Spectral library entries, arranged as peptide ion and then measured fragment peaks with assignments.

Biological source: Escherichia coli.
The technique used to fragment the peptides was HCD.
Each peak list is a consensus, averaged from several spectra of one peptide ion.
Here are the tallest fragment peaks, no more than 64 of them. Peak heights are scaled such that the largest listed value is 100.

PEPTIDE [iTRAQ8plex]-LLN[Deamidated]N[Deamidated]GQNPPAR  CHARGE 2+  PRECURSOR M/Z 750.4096
mass_to_charge 110.073 ab 13; mass_to_charge 139.089 ab 21; mass_to_charge 141.094 ab 22; mass_to_charge 141.104 ab 12; mass_to_charge 143.102 ab 28; mass_to_charge 145.102 ab 41; mass_to_charge 145.111 ab 10; mass_to_charge 147.110 ab 23;
mass_to_charge 149.118 ab 30; mass_to_charge 158.093 ab 10 ion y1-NH3; mass_to_charge 159.105 ab 20; mass_to_charge 160.089 ab 10; mass_to_charge 161.112 ab 11; mass_to_charge 162.096 ab 12; mass_to_charge 163.099 ab 35; mass_to_charge 163.112 ab 24;
mass_to_charge 165.119 ab 22; mass_to_charge 166.103 ab 58; mass_to_charge 175.121 ab 100 ion y1; mass_to_charge 201.185 ab 90; mass_to_charge 203.185 ab 30; mass_to_charge 205.192 ab 29; mass_to_charge 219.195 ab 52; mass_to_charge 221.196 ab 20;
mass_to_charge 223.203 ab 24; mass_to_charge 305.210 ab 38 ion whole tag; mass_to_charge 317.182 ab 10; mass_to_charge 321.202 ab 40; mass_to_charge 323.221 ab 9; mass_to_charge 390.301 ab 11 ion a1; mass_to_charge 405.276 ab 31; mass_to_charge 418.297 ab 49 ion b1;
mass_to_charge 420.242 ab 30; mass_to_charge 423.238 ab 28 ion y4-NH3; mass_to_charge 436.231 ab 21; mass_to_charge 440.265 ab 36 ion y4; mass_to_charge 451.319 ab 9; mass_to_charge 485.317 ab 8; mass_to_charge 491.276 ab 11; mass_to_charge 506.808 ab 21;
mass_to_charge 508.290 ab 46; mass_to_charge 520.805 ab 29; mass_to_charge 521.297 ab 8; mass_to_charge 531.379 ab 10 ion b2; mass_to_charge 556.343 ab 8; mass_to_charge 590.353 ab 8; mass_to_charge 619.875 ab 9; mass_to_charge 646.401 ab 11 ion b3;
mass_to_charge 658.406 ab 22; mass_to_charge 658.897 ab 9; mass_to_charge 685.401 ab 30; mass_to_charge 739.389 ab 51 ion y7; mass_to_charge 761.432 ab 9 ion b4; mass_to_charge 854.415 ab 50 ion y8; mass_to_charge 969.441 ab 28 ion y9; mass_to_charge 1081.509 ab 8;
mass_to_charge 1082.529 ab 29 ion y10; mass_to_charge 1178.594 ab 8; mass_to_charge 1183.615 ab 9; mass_to_charge 1194.555 ab 13; mass_to_charge 1195.589 ab 48; mass_to_charge 1197.622 ab 8; mass_to_charge 1356.688 ab 8; mass_to_charge 1359.723 ab 9
Confidence: 99%